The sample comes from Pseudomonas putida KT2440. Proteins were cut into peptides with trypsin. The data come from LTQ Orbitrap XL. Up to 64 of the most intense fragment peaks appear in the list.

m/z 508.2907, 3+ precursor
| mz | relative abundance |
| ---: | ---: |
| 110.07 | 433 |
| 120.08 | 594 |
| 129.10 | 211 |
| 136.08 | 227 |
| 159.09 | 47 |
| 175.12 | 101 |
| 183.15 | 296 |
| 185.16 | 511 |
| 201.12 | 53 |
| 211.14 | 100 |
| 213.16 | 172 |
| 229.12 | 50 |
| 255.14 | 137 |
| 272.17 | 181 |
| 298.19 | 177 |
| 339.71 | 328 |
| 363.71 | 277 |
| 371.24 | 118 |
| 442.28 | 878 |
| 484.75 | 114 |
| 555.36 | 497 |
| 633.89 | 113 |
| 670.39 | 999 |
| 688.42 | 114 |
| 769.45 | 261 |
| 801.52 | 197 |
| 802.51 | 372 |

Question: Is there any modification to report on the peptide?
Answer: No, nothing to report.

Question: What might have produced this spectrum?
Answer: HKPIFMVDIAVPR
Est. probability: 0.99

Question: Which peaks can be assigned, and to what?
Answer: imm. H at 110.07, imm. F at 120.08, y1 at 175.12, int PI-28 at 183.15, int DI-28 at 201.12, int PI at 211.14, int DI at 229.12, y2-17 at 255.14, y2 at 272.17, y3 at 371.24, y4 at 442.28, b8^2+ at 484.75, y5 at 555.36, y6 at 670.39, y7 at 769.45

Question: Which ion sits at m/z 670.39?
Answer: m/z 670.39 is assigned as y6, that is, the last 6 residues (DIAVPR), charge 1+.

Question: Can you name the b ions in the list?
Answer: b8.

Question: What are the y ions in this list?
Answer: y1, y2, y3, y4, y5, y6 and y7.